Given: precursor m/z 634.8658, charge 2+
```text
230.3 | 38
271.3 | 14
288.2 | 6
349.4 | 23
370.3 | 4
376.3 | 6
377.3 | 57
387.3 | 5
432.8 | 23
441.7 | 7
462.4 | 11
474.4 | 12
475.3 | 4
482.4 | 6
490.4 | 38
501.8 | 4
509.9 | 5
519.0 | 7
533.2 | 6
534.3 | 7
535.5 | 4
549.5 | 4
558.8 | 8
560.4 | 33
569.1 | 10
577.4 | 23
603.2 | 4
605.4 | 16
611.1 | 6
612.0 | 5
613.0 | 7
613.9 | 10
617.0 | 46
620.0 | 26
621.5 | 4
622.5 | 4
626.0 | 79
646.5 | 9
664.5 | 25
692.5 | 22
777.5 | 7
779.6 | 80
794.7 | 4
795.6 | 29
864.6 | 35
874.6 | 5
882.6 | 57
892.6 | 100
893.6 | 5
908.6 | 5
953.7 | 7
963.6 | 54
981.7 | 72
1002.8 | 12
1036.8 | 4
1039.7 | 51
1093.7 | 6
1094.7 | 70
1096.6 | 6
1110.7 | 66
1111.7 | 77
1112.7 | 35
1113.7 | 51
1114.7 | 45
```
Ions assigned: 288.2: y2+ +LR | 387.3: y3+ +V | 474.4: y4+ +S | 605.4: y5+ +M | 692.5: y6+ +S | 779.6: y7+ +S | 892.6: y8+ +L | 377.3: b1+ +(tmt)-F | 490.4: b2+ +L | 577.4: b3+ +S | 664.5: b4+ +S | 795.6: b5+ +M | 882.6: b6+ +S | 981.7: b7+ +V | 1094.7: b8+ +L | 271.3: y2-NH3+ | 370.3: y3-NH3+ | 874.6: y8-H2O+ | 646.5: b4-H2O+ | 777.5: b5-H2O+ | 963.6: b7-H2O+ | 349.4: a1+ | 462.4: a2+ | 549.5: a3+ | 953.7: a7+ | 626.0: p-H2O++ | 475.3: y4+ M+1 | 893.6: y8+ M+1
Candidates, best first: {"(tmt)-FLSSMSVLR": "almost certain, 99%"}
PTMs: a TMT 6/10/11-plex tag on the N-terminus
Molecular formula: C54[13C]4H98N13[15N]O15S
Bond coverage: 8 of 8
Protein: Cyclin-A2 (CCNA2, P20248)
Residues: 242-250
Order not shown by the fragments: none

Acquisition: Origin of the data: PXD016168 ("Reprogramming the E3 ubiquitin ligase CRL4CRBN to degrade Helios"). The material is from Homo sapiens. The proteins had been digested by trypsin. Fragment spectra were generated by CID and measured on Orbitrap Fusion Lumos. Fragments were measured at unit resolution, so match them within 0.5 m/z.